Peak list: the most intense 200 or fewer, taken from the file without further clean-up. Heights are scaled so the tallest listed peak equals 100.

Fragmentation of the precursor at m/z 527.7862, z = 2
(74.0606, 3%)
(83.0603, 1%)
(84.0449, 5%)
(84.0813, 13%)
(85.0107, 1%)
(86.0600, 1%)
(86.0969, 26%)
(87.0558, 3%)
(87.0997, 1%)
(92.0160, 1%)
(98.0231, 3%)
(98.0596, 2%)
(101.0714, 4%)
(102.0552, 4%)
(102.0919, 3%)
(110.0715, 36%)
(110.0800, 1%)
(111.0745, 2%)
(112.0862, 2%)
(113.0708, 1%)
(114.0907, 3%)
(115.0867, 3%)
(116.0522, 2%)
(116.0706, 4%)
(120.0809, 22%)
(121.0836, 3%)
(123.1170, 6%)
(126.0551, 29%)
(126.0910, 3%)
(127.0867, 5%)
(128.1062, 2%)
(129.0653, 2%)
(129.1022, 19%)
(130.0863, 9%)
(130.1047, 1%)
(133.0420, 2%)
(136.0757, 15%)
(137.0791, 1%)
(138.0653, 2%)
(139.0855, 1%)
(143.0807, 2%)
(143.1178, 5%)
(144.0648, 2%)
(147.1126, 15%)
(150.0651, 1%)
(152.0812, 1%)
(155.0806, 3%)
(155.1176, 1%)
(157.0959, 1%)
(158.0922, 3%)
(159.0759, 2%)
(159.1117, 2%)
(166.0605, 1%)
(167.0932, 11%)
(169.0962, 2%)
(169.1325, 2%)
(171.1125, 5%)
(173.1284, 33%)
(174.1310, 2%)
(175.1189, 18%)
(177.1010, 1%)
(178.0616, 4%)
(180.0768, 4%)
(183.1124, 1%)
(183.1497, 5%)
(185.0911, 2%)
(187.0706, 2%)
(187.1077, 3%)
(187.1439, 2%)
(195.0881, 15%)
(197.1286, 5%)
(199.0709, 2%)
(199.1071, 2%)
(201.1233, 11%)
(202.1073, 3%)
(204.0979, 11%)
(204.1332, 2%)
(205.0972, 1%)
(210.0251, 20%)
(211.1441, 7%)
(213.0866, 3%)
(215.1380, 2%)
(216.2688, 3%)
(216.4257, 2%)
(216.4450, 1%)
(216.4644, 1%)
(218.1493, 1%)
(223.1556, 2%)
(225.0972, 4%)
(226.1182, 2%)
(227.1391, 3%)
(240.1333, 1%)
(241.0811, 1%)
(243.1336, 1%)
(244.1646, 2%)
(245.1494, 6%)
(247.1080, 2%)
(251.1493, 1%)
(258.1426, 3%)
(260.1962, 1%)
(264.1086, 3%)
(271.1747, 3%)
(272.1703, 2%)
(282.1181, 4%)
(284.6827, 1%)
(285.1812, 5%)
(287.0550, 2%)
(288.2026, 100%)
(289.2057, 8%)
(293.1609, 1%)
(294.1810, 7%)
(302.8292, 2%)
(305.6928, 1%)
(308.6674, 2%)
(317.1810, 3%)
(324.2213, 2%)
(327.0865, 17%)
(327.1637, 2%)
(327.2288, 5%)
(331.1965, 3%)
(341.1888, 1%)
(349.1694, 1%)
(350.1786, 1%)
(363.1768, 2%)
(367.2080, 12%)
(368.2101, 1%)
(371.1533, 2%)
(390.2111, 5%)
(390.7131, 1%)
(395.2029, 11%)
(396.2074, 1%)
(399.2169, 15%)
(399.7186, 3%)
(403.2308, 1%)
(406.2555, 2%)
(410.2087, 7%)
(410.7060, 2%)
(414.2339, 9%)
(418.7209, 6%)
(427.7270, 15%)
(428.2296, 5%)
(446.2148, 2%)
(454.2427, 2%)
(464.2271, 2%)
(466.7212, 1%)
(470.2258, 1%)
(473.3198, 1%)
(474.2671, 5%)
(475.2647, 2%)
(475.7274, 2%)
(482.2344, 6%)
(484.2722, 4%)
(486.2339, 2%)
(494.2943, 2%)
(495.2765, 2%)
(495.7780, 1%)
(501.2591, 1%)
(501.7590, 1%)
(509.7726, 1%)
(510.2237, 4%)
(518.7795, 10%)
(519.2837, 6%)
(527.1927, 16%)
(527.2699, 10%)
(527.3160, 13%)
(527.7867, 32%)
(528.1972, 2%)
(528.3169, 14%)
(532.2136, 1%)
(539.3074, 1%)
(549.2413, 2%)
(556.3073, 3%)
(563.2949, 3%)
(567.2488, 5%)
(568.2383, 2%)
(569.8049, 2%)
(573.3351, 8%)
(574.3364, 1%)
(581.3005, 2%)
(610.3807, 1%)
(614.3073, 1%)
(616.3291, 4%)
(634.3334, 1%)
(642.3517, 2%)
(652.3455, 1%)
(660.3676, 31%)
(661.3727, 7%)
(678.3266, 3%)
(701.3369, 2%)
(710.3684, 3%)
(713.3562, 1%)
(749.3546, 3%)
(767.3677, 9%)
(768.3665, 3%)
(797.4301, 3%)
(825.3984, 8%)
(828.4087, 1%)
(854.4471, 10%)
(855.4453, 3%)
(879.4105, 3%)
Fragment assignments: [(175.1189, "y1 +R"), (288.2026, "y2 +L"), (403.2308, "y3 +D"), (474.2671, "y4 +A"), (573.3351, "y5 +V"), (660.3676, "y6 +S"), (797.4301, "y7 +H"), (399.2169, "y7++"), (854.4471, "y8 +G"), (427.7270, "y8++"), (484.2722, "y9++ +L"), (201.1233, "b2 +SL"), (258.1426, "b3 +G"), (395.2029, "b4 +H"), (482.2344, "b5 +S"), (581.3005, "b6 +V"), (652.3455, "b7 +A"), (767.3677, "b8 +D"), (158.0922, "y1-NH3"), (271.1747, "y2-NH3"), (556.3073, "y5-NH3"), (642.3517, "y6-H2O"), (390.2111, "y7-H2O++"), (418.7209, "y8-H2O++"), (475.2647, "y9-H2O++"), (183.1124, "b2-H2O"), (240.1333, "b3-H2O"), (464.2271, "b5-H2O"), (563.2949, "b6-H2O"), (634.3334, "b7-H2O"), (749.3546, "b8-H2O"), (173.1284, "a2"), (367.2080, "a4"), (454.2427, "a5"), (518.7795, "prec-H2O++"), (527.7867, "prec++"), (143.1178, "int(LG-CO)"), (159.0759, "int(AD-CO)"), (159.1117, "int(SV-CO)"), (167.0932, "int(GH-CO)"), (169.0962, "int(SV-H2O)"), (171.1125, "int(LG)"), (187.0706, "int(AD)"), (187.1077, "int(SV)"), (195.0881, "int(GH)"), (225.0972, "int(HS)"), (264.1086, "int(GHS-H2O)"), (282.1181, "int(GHS)"), (86.0969, "L/I immonium"), (110.0715, "H immonium"), (112.0862, "R-NH3 immonium"), (87.0997, "L/I immonium iso1"), (111.0745, "H immonium iso1"), (174.1310, "a2 iso1"), (289.2057, "y2 iso1"), (368.2101, "a4 iso1"), (390.7131, "y7-H2O++ iso1"), (396.2074, "b4 iso1"), (399.7186, "y7++ iso1"), (428.2296, "y8++ iso1"), (519.2837, "prec-H2O++ iso1"), (574.3364, "y5 iso1"), (661.3727, "y6 iso1"), (768.3665, "b8 iso1"), (855.4453, "y8 iso1")]
Candidate sequences:
1. SLGHSVADLR	0.99
Elemental formula: C44H75N15O15
Monoisotopic mass: 1053.5567 Da
Precursor mass error: +1.1 ppm
Cleavages seen: 9 of 9
Source protein: N-acetylglucosamine-6-phosphate deacetylase (Amdhd2, Q8JZV7)
Residues: 208-217
Species: Mus musculus
Measured neutral mass: 1053.558 Da
Residues the ladder does not order: none

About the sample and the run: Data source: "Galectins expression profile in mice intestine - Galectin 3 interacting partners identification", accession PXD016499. The biological material was derived from Mus musculus. Conditions of this sample: strain: C57BL/6; material: jejunum enterocytes. Peptides were produced with trypsin as the protease. The data were collected using HCD fragmentation.